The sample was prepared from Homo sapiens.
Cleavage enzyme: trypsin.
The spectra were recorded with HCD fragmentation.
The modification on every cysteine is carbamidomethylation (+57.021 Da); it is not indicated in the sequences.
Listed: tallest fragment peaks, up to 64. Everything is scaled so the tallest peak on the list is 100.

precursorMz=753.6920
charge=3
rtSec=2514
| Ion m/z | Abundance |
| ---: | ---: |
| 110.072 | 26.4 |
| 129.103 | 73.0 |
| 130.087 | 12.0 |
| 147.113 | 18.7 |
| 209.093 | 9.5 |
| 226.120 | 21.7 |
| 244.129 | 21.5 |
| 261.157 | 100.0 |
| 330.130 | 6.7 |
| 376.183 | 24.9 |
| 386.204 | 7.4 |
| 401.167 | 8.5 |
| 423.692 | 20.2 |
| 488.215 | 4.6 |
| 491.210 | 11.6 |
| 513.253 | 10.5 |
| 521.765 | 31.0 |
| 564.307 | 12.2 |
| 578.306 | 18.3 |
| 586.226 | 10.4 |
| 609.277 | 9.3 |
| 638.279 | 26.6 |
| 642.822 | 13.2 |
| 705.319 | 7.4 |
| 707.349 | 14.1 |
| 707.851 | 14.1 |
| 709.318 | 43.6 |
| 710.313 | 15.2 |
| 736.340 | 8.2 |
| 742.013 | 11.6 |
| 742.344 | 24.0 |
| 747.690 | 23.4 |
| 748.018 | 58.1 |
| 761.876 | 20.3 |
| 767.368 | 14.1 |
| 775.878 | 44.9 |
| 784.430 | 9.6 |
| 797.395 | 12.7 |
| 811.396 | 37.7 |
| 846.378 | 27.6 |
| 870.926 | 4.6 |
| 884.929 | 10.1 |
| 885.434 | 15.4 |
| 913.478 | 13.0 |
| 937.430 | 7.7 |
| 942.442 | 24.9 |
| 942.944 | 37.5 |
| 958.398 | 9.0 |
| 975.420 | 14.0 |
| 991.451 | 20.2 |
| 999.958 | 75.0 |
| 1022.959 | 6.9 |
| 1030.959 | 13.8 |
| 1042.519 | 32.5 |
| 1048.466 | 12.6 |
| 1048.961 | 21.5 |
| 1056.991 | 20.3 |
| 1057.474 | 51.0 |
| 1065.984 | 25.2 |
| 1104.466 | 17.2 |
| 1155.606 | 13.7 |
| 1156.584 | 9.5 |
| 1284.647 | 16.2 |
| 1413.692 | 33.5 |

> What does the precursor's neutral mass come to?
2258.054 Da, where the mass equals 3 times (m/z − 1.00728).

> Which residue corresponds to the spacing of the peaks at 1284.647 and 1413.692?
The interval measures 129.045 and matches glutamate (E), residue mass 129.043.

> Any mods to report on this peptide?
No modifications to list.

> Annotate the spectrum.
147.113 [y1 +K] | 261.157 [y2 +N] | 376.183 [y3 +D] | 491.210 [y4 +D] | 638.279 [y5 +F] | 709.318 [y6 +A] | 846.378 [y7 +H] | 423.692 [y7++] | 975.420 [y8 +E] | 488.215 [y8++] | 1104.466 [y9 +E] | 609.277 [y10++ +I] | 937.430 [y15++] | 1065.984 [y18++ +AAD] | 386.204 [b4] | 784.430 [b7 +RLE] | 913.478 [b8 +E] | 1042.519 [b9 +E] | 521.765 [b9++] | 1155.606 [b10 +I] | 578.306 [b10++] | 1284.647 [b11 +E] | 642.822 [b11++] | 1413.692 [b12 +E] | 707.349 [b12++] | 775.878 [b13++ +H] | 811.396 [b14++ +A] | 884.929 [b15++ +F] | 942.442 [b16++ +D] | 999.958 [b17++ +D] | 1056.991 [b18++ +N] | 129.103 [y1-H2O] | 130.087 [y1-NH3] | 244.129 [y2-NH3] | 958.398 [y8-NH3] | 1057.474 [y18-NH3++] | 513.253 [b9-NH3++] | 767.368 [b13-NH3++] | 991.451 [b17-NH3++] | 1048.466 [b18-NH3++] | 747.690 [parent-H2O+++] | 748.018 [parent-NH3+++] | 110.072 [immonium H] | 707.851 [b12++ 13C] | 885.434 [b15++ 13C] | 942.944 [b16++ 13C] | 1048.961 [b18-NH3++ 13C]

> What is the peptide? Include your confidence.
KAADRLEEEIEEHAFDDNK
Certainty: almost certain, 99%
Alternative assignments: none in contention

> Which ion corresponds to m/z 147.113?
The ion y1 gives the peak at m/z 147.113; it corresponds to the last residue (K), charge 1+.

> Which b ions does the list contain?
b4, b7, b8, b9, b10, b11, b12, b13, b14, b15, b16, b17 and b18.